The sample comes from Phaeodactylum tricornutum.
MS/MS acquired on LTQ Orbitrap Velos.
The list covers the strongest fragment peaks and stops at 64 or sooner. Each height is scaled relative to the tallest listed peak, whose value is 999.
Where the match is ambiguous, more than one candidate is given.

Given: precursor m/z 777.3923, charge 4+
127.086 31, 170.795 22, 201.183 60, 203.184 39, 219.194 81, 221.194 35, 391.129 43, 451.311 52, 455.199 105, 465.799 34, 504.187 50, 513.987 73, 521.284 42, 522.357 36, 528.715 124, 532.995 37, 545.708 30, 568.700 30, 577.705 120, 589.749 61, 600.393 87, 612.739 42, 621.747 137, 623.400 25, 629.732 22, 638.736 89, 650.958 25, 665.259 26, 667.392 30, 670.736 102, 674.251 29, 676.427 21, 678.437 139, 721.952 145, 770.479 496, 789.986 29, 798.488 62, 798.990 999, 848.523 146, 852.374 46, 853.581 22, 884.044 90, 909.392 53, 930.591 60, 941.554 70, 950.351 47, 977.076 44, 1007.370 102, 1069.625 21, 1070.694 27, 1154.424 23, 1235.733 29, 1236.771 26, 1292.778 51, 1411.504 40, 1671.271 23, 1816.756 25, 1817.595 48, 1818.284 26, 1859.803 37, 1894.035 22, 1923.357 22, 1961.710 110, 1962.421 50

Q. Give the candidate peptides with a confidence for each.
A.
1. [iTRAQ8plex]-TDS[Phospho]DM[Oxidation]GM[Oxidation]ADAVGPSGVLRPPLTAK[iTRAQ8plex]	95%

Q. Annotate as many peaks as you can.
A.
522.357	y2 +AK[iTRAQ8plex]
623.400	y3 +T
930.591	y6 +PPL
465.799	y6(2+)
600.393	y8(2+) +LR
678.437	y10(2+) +GV
721.952	y11(2+) +S
770.479	y12(2+) +P
513.987	y12(3+)
798.990	y13(2+) +G
532.995	y13(3+)
848.523	y14(2+) +V
884.044	y15(2+) +A
941.554	y16(2+) +D
977.076	y17(2+) +A
521.284	b2 +[iTRAQ8plex]-TD
950.351	b5 +S[Phospho]DM[Oxidation]
1007.370	b6 +G
1411.504	b10
789.986	y13-18(2+)
852.374	b5-98
909.392	b6-98
391.129	internal-GM[Oxidation]AD